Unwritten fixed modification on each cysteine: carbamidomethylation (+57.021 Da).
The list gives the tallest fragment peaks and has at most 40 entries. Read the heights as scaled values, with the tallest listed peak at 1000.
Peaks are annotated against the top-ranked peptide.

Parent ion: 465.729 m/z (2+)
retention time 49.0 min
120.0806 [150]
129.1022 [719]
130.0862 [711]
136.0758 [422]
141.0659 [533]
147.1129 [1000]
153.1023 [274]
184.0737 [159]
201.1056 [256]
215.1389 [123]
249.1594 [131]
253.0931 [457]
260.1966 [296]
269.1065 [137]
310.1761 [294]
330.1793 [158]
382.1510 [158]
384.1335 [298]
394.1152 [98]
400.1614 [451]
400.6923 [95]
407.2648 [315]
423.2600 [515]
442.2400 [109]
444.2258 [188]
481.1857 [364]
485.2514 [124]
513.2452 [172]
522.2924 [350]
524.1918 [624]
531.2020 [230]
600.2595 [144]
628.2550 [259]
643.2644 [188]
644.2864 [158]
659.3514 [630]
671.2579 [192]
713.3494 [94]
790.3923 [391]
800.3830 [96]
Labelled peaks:
y1 +K	147.1129
y2 +L	260.1966
y3 +F	407.2648
y4 +D	522.2924
y5 +H	659.3514
y5²⁺	330.1793
y6 +M	790.3923
b1 +[+43.0058]-P	141.0659
b4 +MHD	524.1918
b5 +F	671.2579
y1-H2O	129.1022
y1-NH3	130.0862
a5	643.2644
internal-HD	253.0931
internal-MH	269.1065
internal-MHD	384.1335
internal-HDF	400.1614
internal-HDFL	513.2452
internal-MHDF	531.2020
Imm-F	120.0806
Proposed peptides:
1) [+43.0058]-PMHDFLK (0.99)
Calculated monoisotopic mass: 929.4429 Da | Share of listed intensity explained: 66% | Backbone bonds with an ion: 6 of 6 | Precursor neutral mass: 929.443 Da | Order taken from the database: none

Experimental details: Biological source: Homo sapiens. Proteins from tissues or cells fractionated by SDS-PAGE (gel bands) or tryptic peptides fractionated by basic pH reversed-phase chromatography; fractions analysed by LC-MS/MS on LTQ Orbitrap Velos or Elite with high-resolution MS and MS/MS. The peptides come from proteins digested with trypsin. Fragmented by HCD.